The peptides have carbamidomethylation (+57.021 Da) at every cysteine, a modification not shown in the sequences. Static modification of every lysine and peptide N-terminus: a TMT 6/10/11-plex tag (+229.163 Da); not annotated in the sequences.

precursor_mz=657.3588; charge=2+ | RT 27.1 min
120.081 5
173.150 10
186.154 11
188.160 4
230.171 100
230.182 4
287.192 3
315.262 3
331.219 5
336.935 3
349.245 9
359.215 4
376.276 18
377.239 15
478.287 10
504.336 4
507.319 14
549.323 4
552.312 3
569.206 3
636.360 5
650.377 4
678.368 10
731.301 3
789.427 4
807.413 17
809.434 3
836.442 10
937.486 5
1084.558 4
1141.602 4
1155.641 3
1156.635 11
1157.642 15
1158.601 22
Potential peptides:
  FTAEEMK 99%
Error: -5.5 ppm
Share of listed intensity explained: 64%
Bonds covered: 6 of 6
Observed mass: 1312.703 Da
Order not shown by the fragments: none
Peak identities: 120.081 is imm F | 230.171 is tag ion | 349.245 is a1 | 376.276 is y1 | 377.239 is b1 | 478.287 is b2 | 507.319 is y2 | 549.323 is b3 | 636.360 is y3 | 650.377 is a4 | 678.368 is b4 | 807.413 is b5 | 836.442 is y5 | 937.486 is y6

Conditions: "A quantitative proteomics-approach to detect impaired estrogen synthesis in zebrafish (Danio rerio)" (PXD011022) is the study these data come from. Material from Danio rerio was analysed. Recorded for this sample: material: testis; time: 21 days exposure. Digestion was done with trypsin. Mass spectrometer used: Q Exactive.